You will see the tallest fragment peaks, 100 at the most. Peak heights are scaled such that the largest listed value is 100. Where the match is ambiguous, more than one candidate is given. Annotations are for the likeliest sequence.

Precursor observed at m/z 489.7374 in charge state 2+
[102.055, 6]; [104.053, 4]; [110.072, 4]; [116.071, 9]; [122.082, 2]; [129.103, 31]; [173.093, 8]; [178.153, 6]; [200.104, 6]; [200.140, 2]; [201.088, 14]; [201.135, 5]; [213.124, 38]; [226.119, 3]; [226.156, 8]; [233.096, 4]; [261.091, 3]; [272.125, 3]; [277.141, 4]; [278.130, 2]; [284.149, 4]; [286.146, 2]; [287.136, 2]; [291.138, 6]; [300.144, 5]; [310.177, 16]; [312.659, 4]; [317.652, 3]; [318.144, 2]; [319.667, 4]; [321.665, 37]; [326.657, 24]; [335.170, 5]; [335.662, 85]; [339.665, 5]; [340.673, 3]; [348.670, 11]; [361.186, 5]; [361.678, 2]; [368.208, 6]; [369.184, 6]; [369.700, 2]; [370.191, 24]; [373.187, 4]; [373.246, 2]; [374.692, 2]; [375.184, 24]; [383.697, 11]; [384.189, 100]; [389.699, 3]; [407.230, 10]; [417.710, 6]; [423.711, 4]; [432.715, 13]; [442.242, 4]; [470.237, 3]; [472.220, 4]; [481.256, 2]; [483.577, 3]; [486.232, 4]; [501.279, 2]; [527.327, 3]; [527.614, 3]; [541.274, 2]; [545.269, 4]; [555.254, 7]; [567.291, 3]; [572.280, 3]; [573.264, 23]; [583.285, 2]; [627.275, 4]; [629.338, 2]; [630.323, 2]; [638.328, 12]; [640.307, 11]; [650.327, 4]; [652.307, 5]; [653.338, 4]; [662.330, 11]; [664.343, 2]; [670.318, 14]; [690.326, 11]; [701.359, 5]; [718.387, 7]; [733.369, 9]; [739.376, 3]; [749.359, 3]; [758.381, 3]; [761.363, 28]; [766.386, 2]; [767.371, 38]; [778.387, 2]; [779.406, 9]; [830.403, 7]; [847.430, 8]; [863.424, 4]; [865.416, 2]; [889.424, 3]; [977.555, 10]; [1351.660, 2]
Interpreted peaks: Imm-E 102.055, Imm-M 104.053, y2-H2O+ 200.104, y2-NH3+ 201.088, a2+ 233.096, b2+ 261.091, y3-NH3+ 272.125, a6+ 662.330, b6+ 690.326, y7-NH3+ 701.359, y7+ 718.387, a7+ 733.369, b7+ 761.363, y8-NH3+ 830.403, y8+ 847.430, b8+ 889.424
Interpretation: MESRSVAQA
Probability correct: 90%
PTMs: none; Calculated mass: 977.4600 Da; Intensity explained: 14%; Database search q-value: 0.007; Protein: Zinc finger protein 283 (ZNF283, Q8N7M2); Organism: Homo sapiens; Residues whose order the peaks leave open: S3-V6

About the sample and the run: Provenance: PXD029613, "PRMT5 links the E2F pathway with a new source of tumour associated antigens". In terms of species, the sample is from Homo sapiens. Immunopeptidomics of HLA class I peptides from HCT116 colon cancer cells treated with the PRMT5 inhibitor T1-44 or DMSO vehicle. The aim is to find retained-intron-derived peptides presented on MHC class I after PRMT5 inhibition. Recorded for this sample: strain: HCT116; material: colon cancer cells. There was no protease digestion in this experiment. Spectra were acquired on Orbitrap Fusion Lumos.